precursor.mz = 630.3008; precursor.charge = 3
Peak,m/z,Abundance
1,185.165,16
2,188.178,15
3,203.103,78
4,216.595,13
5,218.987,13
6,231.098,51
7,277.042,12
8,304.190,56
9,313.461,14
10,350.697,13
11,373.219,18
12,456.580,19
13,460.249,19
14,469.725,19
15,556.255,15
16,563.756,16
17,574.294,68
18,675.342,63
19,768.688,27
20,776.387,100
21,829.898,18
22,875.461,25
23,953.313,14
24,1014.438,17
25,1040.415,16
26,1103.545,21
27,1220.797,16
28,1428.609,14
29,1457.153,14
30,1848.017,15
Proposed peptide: TEIM[+15.9949]AHSPMVTTNSPTR
Est. probability: 0.90
Lower-ranked matches: TEIMAHSPM[+15.9949]VTTNSPTR (confidence 0.05)
Modified residues: oxidation on M4
Elemental formula: C77H129N23O28S2
Bonds covered: 8 of 16
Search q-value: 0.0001
Neutral mass: 1887.881 Da
Order not shown by the fragments: T1-E2, I3-S7, P8-M9, P15-R17
Ion assignments (best match): a2 203.103, b2 231.098, y3 373.219, y4 460.249, y5 574.294, y6 675.342, y7 776.387, y15^2 829.898, y8 875.461, b9 1014.438, y10 1103.545

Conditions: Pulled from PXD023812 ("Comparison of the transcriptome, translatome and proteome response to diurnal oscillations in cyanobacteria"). The origin of the sample is Synechocystis sp. PCC 6803 substr. GT-I. Experimental condition: strain: PCC 6803 substrain GT-I; material: cells; medium: BG-11; setting: turbidostat photobioreactor, artificial day-night light regime, 7% CO2. Digested with trypsin. Run on Q Exactive HF, fragmented with HCD.